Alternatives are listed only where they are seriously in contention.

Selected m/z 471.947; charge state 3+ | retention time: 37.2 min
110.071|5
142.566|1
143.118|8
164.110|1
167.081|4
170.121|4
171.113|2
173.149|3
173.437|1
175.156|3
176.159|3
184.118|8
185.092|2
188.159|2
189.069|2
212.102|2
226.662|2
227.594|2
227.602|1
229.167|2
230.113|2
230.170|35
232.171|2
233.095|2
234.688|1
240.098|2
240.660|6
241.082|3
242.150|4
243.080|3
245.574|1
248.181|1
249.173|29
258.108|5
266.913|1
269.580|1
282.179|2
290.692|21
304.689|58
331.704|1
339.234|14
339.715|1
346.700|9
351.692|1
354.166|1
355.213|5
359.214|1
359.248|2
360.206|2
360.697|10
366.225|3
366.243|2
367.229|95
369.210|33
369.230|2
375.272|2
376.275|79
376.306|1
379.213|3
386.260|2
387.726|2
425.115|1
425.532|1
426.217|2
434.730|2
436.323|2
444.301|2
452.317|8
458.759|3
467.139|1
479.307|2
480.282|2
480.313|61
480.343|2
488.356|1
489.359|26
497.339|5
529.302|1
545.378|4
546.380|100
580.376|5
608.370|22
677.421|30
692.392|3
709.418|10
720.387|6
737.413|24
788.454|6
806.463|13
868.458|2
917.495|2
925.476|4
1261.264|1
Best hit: [TMT6plex]-HLQEMGLK[TMT6plex]
Match probability: 99%
Other contenders: nothing close
Modifications: a TMT 6/10/11-plex tag on the N-terminus and a TMT 6/10/11-plex tag on K8 | Formula: C57[13C]8H110N14[15N]2O16S | Theoretical neutral mass: 1412.8216 Da | Bond coverage: 7 of 7 | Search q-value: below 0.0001 | Protein match: Alanine--glyoxylate aminotransferase (Agxt, O35423) | Taxon: Mus musculus | Stretches of unproven order: none
Identified fragments: 376.275 is y1, 489.359 is y2, 546.380 is y3, 677.421 is y4, 806.463 is y5, 367.229 is b1, 184.118 is b1 2+, 480.313 is b2, 240.660 is b2 2+, 608.370 is b3, 304.689 is b3 2+, 737.413 is b4, 369.210 is b4 2+, 868.458 is b5, 434.730 is b5 2+, 925.476 is b6, 359.248 is y1-NH3, 788.454 is y5-H2O, 917.495 is y6-NH3, 458.759 is y6-H2O 2+, 720.387 is b4-NH3, 360.206 is b4-H2O 2+, 360.697 is b4-NH3 2+, 426.217 is b5-NH3 2+, 339.234 is a1, 452.317 is a2, 580.376 is a3, 709.418 is a4, 143.118 is int GL-CO, 171.113 is int GL, 189.069 is int MG, 230.113 is int QE-CO, 240.098 is int QE-H2O, 242.150 is int LQ, 258.108 is int QE, 110.071 is H immonium, 230.170 is tag ion

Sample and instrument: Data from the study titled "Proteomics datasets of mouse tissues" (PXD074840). organism=Mus musculus. Experimental condition: strain: C57BL/6N; sex: male and female mixed in TMT set. Protein digestion was performed with trypsin. Setup: Orbitrap Exploris 240, HCD.